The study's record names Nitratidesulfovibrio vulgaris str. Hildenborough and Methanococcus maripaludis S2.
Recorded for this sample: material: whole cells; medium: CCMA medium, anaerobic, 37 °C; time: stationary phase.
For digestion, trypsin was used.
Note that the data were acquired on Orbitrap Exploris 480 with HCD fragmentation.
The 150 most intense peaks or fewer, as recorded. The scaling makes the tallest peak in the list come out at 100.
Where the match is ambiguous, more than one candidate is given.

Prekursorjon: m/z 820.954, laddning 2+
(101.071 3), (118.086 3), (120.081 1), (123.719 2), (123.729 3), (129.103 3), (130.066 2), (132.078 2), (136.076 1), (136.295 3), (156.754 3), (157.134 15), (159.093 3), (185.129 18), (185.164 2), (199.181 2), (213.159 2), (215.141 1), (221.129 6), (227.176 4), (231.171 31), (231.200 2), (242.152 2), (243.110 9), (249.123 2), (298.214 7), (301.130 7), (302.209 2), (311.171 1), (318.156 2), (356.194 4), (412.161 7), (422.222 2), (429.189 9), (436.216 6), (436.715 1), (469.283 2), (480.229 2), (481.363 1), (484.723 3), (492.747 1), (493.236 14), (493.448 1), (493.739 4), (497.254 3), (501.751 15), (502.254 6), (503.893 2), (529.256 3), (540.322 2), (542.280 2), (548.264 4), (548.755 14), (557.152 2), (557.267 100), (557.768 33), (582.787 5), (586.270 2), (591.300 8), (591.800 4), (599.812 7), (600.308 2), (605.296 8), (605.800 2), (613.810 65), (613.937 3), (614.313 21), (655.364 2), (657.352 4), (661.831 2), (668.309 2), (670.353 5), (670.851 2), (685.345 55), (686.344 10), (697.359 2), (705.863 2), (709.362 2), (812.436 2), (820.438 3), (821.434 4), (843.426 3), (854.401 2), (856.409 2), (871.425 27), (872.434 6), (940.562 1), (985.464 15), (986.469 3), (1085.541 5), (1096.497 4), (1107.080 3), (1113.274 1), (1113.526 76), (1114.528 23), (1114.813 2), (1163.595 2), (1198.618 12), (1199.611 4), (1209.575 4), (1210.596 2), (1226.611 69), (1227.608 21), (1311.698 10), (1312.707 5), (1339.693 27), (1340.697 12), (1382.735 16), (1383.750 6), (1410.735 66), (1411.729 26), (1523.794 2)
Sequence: [-17.0265]-QRFNGVWNQLLALV, very high
PTMs: cyclisation to pyroglutamate on the N-terminus; Monoisotopic mass: 1639.8835 Da; Intensity explained: 86%; Bonds covered: 10 of 13; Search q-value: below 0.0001; Organism: Nitratidesulfovibrio vulgaris; Neutral mass: 1639.893 Da; Order taken from the database: Q1-N4
Peak assignments: 557.267 [b9^2+], 1113.526 [b9], 1226.611 [b10], 1410.735 [b12], 613.810 [b10^2+], 685.345 [b6], 557.768 [b9^2+ 13C], 231.171 [y2], 1339.693 [b11], 871.425 [b7], 1411.729 [b12 13C], 1114.528 [b9 13C], 614.313 [b10^2+ 13C], 1227.608 [b10 13C], 185.129 [internal LA], 1382.735 [a12], 985.464 [b8], 157.134 [internal LA-28], 493.236 [b8^2+], 548.755 [b9-17^2+], 1198.618 [a10], 1340.697 [b11 13C], 686.344 [b6 13C], 1311.698 [a11], 429.189 [internal WNQ], 243.110 [internal NQ], 605.296 [b10-17^2+], 301.130 [internal WN], 298.214 [internal LLA], 436.216 [b7^2+], 872.434 [b7 13C], 1383.750 [a12 13C], 1312.707 [a11 13C], 670.353 [b11^2+], 356.194 [internal NQL], 657.352 [a6], 548.264 [b9-18^2+], 1209.575 [b10-17], 493.739 [b8^2+ 13C], 227.176 [internal LL], 1096.497 [b9-17], 101.071 [immonium Q], 529.256 [b4], 843.426 [a7], 986.469 [b8 13C], 484.723 [b8-17^2+], 118.086 [y1], 159.093 [immonium W], 670.851 [b11^2+ 13C], 586.270 [b5], 697.359 [b12-17^2+], 199.181 [internal LL-28], 661.831 [b11-17^2+], 605.800 [b10-17^2+ 13C], 854.401 [b7-17], 705.863 [b12^2+], 668.309 [b6-17], 213.159 [y2-18], 242.152 [internal QL], 812.436 [prec-17^2+], 302.209 [y3], 120.081 [immonium F], 436.715 [b7^2+ 13C]